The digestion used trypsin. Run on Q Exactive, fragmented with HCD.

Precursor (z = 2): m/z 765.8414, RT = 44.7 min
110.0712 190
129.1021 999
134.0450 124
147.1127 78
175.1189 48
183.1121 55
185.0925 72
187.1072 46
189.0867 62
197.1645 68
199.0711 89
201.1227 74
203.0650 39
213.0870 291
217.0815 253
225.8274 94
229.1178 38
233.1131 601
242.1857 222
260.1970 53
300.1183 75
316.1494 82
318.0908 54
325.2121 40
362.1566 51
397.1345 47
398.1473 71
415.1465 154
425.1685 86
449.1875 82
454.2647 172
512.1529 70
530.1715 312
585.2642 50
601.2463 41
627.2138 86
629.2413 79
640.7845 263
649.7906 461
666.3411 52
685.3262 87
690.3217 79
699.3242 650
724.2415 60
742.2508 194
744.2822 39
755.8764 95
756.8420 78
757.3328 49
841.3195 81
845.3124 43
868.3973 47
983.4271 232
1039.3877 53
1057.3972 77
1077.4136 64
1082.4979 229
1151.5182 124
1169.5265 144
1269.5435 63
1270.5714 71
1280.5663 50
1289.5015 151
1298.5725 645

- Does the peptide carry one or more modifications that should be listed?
  No modification to report.

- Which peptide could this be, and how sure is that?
  KIPDPDSDDVSEVD
Chance of being right: 99%
Other contenders: nothing close

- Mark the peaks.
  134.0450: y1 | 185.0925: PD-CO internal | 187.1072: VS internal | 189.0867: SE-CO internal | 199.0711: SE-H2O internal | 201.1227: EV-CO internal | 203.0650: DS internal | 213.0870: PD internal | 217.0815: SE internal | 229.1178: EV internal | 233.1131: y2 | 242.1857: b2 | 300.1183: PDS internal | 316.1494: VSE internal | 318.0908: DSD internal | 362.1566: y3 | 415.1465: DPDS internal | 425.1685: PDPD internal | 449.1875: y4 | 454.2647: b4 | 530.1715: PDSDD internal | 585.2642: b11^2 | 629.2413: PDSDDV internal | 640.7845: b12-H2O^2 | 649.7906: b12^2 | 666.3411: b6 | 690.3217: b13-H2O^2 | 699.3242: b13^2 | 756.8420: parent-H2O^2 | 757.3328: parent-NH3^2 | 868.3973: b8 | 983.4271: b9 | 1077.4136: y10 | 1082.4979: b10 | 1151.5182: b11-H2O | 1169.5265: b11 | 1270.5714: a12 | 1280.5663: b12-H2O | 1289.5015: y12 | 1298.5725: b12

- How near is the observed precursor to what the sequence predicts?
  Theory gives m/z 765.8439; the error is then -3.3 ppm.